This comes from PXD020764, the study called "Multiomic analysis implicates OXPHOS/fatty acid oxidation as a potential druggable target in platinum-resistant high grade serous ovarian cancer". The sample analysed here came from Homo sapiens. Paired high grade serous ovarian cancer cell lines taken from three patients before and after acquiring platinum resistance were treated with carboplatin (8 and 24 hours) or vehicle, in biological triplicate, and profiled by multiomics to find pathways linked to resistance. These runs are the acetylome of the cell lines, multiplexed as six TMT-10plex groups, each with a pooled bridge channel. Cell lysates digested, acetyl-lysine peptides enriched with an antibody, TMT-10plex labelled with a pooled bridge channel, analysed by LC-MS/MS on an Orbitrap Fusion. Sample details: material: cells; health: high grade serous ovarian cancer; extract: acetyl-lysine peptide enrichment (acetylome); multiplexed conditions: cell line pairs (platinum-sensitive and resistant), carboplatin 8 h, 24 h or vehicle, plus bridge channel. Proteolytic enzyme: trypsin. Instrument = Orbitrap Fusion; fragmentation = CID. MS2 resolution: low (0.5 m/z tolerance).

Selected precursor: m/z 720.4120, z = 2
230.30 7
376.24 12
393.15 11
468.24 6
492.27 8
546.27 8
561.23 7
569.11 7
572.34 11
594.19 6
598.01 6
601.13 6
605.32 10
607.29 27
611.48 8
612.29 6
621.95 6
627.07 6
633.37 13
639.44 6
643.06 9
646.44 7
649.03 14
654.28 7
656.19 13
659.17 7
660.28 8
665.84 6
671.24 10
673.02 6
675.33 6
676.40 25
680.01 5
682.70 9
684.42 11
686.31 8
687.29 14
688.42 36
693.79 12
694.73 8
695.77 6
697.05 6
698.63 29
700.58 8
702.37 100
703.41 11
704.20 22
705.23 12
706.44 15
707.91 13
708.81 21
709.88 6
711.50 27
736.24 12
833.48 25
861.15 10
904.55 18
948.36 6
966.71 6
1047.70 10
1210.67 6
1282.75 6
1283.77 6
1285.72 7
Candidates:
1. [+229.1629]-YVDEASK[+42.0106]K[+229.1629] (almost certain, 99%)
PTMs: a TMT 6/10/11-plex tag on the N-terminus, acetylation on K7 and a TMT 6/10/11-plex tag on K8
Formula: C59[13C]8H108N12[15N]2O20
Protein: Small ribosomal subunit protein uS9 (RPS16, P62249)
Taxon: Homo sapiens
Precursor neutral mass: 1438.809 Da
Peak annotations: 376.24 y1, 393.15 b1, 492.27 b2, 546.27 y2, 607.29 b3, 633.37 y3, 686.31 y4-H2O, 687.29 y4-NH3, 711.50 parent-H2O^2, 736.24 b4, 833.48 y5, 948.36 y6